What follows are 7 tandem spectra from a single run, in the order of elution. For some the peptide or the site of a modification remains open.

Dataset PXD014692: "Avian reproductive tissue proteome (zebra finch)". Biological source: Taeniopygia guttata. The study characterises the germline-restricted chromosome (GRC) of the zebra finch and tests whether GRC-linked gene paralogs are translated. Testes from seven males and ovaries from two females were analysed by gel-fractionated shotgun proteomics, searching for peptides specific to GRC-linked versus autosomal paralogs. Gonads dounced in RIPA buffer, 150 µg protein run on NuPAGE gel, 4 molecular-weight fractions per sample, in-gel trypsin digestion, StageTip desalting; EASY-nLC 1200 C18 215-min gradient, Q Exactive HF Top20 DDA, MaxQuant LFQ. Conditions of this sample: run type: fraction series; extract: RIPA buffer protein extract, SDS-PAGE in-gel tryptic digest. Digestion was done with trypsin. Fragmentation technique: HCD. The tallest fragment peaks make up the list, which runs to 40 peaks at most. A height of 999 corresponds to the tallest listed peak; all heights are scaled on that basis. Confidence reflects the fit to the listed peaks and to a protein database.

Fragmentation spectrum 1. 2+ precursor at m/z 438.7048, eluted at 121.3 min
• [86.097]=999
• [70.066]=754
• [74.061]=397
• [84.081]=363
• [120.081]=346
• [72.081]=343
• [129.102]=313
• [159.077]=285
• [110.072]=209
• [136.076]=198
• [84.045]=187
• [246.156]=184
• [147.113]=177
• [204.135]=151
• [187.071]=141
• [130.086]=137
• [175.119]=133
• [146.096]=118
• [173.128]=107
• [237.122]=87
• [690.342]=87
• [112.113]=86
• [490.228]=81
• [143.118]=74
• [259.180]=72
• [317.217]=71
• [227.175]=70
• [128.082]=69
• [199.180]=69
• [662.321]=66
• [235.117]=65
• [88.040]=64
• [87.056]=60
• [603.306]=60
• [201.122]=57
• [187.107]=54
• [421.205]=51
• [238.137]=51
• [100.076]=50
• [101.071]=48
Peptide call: DASLEDAR - 85%
Bonds covered: 5 of 7
Fragment ions: 86.097 (imm(L/I)); 159.077 (a2+); 84.045 (imm(E-H2O)); 246.156 (y2+); 187.071 (b2+); 175.119 (y1+); 690.342 (y6+); 490.228 (y4+); 88.040 (a1+); 603.306 (y5+)

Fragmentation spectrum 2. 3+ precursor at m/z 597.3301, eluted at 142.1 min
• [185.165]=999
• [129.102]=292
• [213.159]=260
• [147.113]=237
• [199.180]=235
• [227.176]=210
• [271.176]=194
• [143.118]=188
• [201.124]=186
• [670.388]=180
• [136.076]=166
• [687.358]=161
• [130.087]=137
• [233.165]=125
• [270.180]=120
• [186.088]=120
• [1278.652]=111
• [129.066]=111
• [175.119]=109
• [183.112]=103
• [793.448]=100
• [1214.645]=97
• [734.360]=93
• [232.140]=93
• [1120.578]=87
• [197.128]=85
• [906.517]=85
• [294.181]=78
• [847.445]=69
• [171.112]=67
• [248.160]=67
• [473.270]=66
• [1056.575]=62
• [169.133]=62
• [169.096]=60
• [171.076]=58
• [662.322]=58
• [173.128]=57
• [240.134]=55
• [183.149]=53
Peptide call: IVGAGISASSVLHGM[Oxidation]VFK via the M+1 peak - 95%
Bonds covered: 9 of 17
Fragment ions: 185.165 (a2+); 129.102 (y1-H2O+); 213.159 (b2+); 147.113 (y1+); 143.118 (internal GI-CO); 201.124 (internal IS); 687.358 (y13-H2O++); 130.087 (y1-NH3+); 270.180 (b3+); 186.088 (internal GAG); 1278.652 (y12+); 129.066 (internal GA); 183.112 (internal IS-H2O); 1214.645 (y12-CH4SO+); 734.360 (y6+); 1120.578 (y10+); 197.128 (y3++); 294.181 (y2+); 847.445 (y7+); 171.112 (internal GI); 1056.575 (y10-CH4SO+); 173.128 (internal IS-CO)

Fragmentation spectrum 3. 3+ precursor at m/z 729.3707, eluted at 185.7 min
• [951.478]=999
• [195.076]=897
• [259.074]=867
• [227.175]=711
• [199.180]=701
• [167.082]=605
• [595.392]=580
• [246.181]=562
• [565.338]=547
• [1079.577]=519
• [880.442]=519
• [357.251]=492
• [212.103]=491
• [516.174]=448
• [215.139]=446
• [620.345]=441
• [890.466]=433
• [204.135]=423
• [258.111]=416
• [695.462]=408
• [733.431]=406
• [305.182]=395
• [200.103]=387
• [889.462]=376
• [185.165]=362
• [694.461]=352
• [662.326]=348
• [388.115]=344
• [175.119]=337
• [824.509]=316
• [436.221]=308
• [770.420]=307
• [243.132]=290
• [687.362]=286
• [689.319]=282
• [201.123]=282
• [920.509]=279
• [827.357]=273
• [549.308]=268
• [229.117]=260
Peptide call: Q[Deamidated]M[Oxidation]EQIAQFLKAAEDYGVVK via the M+1 peak - 35% / QM[Oxidation]EQIAQFLKAAEDYGVVK via the M+2 peak - 30% / QM[Oxidation]EQIAQ[Deamidated]FLKAAEDYGVVK via the M+1 peak - 20%
The 1 Da shift has two readings: isotope or deamidation.
Fragment ions (best match): 951.478 (y9+); 259.074 (b2-H2O+); 246.181 (y2+); 565.338 (y5+); 1079.577 (y10+); 880.442 (y8+); 516.174 (b4-H2O+); 388.115 (b3-H2O+)

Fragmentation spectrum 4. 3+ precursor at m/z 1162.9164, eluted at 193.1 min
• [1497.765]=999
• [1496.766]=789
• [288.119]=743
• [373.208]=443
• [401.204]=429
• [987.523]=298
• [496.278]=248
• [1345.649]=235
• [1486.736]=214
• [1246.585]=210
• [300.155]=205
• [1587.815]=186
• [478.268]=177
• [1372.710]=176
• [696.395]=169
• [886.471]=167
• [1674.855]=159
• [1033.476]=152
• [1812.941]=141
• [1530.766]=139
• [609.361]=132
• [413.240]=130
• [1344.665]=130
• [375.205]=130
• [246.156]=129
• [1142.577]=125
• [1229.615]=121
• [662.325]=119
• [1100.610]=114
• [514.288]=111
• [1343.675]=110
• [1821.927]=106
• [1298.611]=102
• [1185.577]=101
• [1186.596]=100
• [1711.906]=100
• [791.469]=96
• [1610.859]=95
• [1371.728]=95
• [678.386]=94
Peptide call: SEALITQADVEEIHQFSPFNEITGGNALVEAR via the M+1 peak - 90%
Bonds covered: 13 of 31
Fragment ions: 288.119 (b3+); 373.208 (a4+); 401.204 (b4+); 987.523 (y10+); 496.278 (b5-H2O+); 1486.736 (y27++); 300.155 (internal VEA); 1587.815 (y15+); 886.471 (y9+); 1674.855 (y16+); 413.240 (internal ALVE); 375.205 (y3+); 246.156 (y2+); 1229.615 (y22++); 1100.610 (y11+); 514.288 (b5+); 1343.675 (y13+); 1821.927 (y17+)

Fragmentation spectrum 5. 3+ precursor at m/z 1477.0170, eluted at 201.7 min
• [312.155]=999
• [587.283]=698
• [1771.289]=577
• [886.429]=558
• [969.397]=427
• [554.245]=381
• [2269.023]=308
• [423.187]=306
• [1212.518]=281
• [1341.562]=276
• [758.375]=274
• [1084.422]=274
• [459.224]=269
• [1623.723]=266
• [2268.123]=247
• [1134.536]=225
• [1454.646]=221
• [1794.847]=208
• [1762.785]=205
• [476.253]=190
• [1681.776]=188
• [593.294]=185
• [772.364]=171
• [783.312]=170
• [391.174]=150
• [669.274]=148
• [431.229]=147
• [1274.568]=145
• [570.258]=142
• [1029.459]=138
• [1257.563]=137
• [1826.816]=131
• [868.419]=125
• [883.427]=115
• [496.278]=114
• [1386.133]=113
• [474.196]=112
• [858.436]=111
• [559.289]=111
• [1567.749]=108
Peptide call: GLEPVDFQPQAGFAAEGAESGTPFN[Deamidated]DINLLEKDWNDYDEK via the M+1 peak - 45% / GLEPVDFQPQAGFAAEGAESGTPFNDINLLEKDWNDYDEK via the M+2 peak - 45%
The 1 Da shift has two readings: isotope or deamidation.
Fragment ions (best match): 312.155 (internal PVD); 587.283 (internal PVDFQ); 886.429 (b8+); 969.397 (y7+); 554.245 (y4+); 2269.023 (y18+); 1212.518 (y9+); 1341.562 (y10+); 758.375 (b7+); 1084.422 (y8+); 459.224 (internal PVDF); 1623.723 (y29++); 1454.646 (y11+); 1794.847 (y14+); 1762.785 (y32-H2O++); 1681.776 (y13+); 593.294 (b6-H2O+); 783.312 (y6+); 669.274 (y5+); 1257.563 (y21++); 1826.816 (y33-H2O++); 868.419 (b8-H2O+); 496.278 (b5+); 1386.133 (y24++); 858.436 (a8+); 1567.749 (y12+)

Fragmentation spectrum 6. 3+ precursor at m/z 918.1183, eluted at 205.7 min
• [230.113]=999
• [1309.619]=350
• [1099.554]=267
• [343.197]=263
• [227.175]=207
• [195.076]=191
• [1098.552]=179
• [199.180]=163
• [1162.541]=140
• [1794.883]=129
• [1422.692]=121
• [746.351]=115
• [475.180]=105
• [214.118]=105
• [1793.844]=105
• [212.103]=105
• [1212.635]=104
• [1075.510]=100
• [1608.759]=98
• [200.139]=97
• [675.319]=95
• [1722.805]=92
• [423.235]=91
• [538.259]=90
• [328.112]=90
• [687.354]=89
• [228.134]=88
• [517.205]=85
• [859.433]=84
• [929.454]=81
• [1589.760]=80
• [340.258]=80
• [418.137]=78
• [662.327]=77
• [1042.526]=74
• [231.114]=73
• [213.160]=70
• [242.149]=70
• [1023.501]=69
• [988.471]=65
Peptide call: TQIVDC[Carbamidomethyl]AAVANWIFSSELAHDFTR via the M+1 peak - 99%
Bonds covered: 15 of 23
Fragment ions: 230.113 (b2+); 1309.619 (y11+); 343.197 (b3+); 1098.552 (b20-H2O++); 1162.541 (y10+); 1422.692 (y12+); 746.351 (y6+); 1793.844 (y15+); 212.103 (b2-H2O+); 1075.510 (y9+); 1608.759 (y13+); 675.319 (y5+); 1722.805 (y14+); 423.235 (y3+); 538.259 (y4+); 859.433 (y7+); 1589.760 (b14+); 418.137 (internal DC[Carbamidomethyl]AA); 231.114 (b2+ isotope); 213.160 (internal IV); 242.149 (internal QI); 988.471 (y8+)

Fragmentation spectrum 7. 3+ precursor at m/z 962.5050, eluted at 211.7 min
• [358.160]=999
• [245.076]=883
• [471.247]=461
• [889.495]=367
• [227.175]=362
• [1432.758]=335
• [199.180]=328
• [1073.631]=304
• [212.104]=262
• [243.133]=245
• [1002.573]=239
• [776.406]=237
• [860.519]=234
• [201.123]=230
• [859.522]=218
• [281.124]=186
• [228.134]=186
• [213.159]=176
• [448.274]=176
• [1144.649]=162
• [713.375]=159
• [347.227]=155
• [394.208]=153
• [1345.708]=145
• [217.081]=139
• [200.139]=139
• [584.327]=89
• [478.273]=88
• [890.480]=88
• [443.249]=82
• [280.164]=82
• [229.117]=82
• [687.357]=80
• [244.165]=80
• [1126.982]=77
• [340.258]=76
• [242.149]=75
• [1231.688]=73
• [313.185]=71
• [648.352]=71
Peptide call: DELILEGNDIELVSNSAALIQQ[Deamidated]ATTVK - 90%
Bonds covered: 16 of 26
Fragment ions: 358.160 (b3+); 245.076 (b2+); 471.247 (b4+); 889.495 (y8+); 227.175 (internal LI); 1432.758 (y14+); 199.180 (internal LI-CO); 1073.631 (y10+); 243.133 (internal EL); 1002.573 (y9+); 776.406 (y7+); 201.123 (internal TV); 213.159 (internal LV); 448.274 (y4+); 1144.649 (y11+); 713.375 (b6+); 347.227 (y3+); 1345.708 (y13+); 217.081 (a2+); 584.327 (b5+); 443.249 (a4+); 229.117 (internal DI); 340.258 (internal LIL); 242.149 (internal IQ); 1231.688 (y12+); 648.352 (y6+)